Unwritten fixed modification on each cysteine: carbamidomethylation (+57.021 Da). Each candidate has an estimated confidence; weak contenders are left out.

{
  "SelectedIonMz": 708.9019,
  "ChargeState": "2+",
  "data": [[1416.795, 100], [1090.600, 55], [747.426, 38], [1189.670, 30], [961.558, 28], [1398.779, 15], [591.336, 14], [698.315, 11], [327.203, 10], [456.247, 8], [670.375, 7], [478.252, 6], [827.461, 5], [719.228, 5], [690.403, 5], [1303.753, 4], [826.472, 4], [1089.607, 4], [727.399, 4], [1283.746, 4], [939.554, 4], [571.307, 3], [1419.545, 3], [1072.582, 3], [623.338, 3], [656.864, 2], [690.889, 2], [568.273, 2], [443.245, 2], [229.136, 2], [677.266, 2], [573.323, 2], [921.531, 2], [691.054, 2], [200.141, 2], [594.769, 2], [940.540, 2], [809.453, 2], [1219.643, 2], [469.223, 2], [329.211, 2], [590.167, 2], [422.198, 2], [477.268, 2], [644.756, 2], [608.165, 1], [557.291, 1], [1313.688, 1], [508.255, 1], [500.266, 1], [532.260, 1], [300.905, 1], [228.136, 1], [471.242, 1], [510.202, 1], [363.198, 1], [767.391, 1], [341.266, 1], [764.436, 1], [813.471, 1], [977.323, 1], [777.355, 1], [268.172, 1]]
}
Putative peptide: NLVEK[hydroxyisobutyryl]GVLTTEK
Chance of being right: 90%
PTMs: hydroxyisobutyrylation on K5 | Formula: C62H109N15O22 | Precursor mass error: +1.5 ppm | Intensity explained: 74% | Bonds covered: 7 of 11 | Organism: Mus musculus | Measured neutral mass: 1415.789 Da | Residues the ladder does not order: N1-L2, T9-K12
What each peak is:
200.141 → a2
228.136 → b2
327.203 → b3
456.247 → b4
478.252 → y4
573.323 → y5-H2O
591.336 → y5
670.375 → b5
690.403 → y6
727.399 → b6
747.426 → y7
826.472 → b7
939.554 → b8
961.558 → y8
1072.582 → y9-H2O
1090.600 → y9
1189.670 → y10
1416.795 → precursor

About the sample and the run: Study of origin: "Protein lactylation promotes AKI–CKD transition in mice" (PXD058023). The sample analysed here came from Mus musculus. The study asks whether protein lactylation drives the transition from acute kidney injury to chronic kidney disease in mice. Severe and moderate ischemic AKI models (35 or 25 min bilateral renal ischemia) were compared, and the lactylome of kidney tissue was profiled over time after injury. Proteins were proteolysed with trypsin. Source instrument: timsTOF Pro. Where isotope peaks gave a fragment's charge, it was converted to its singly charged m/z.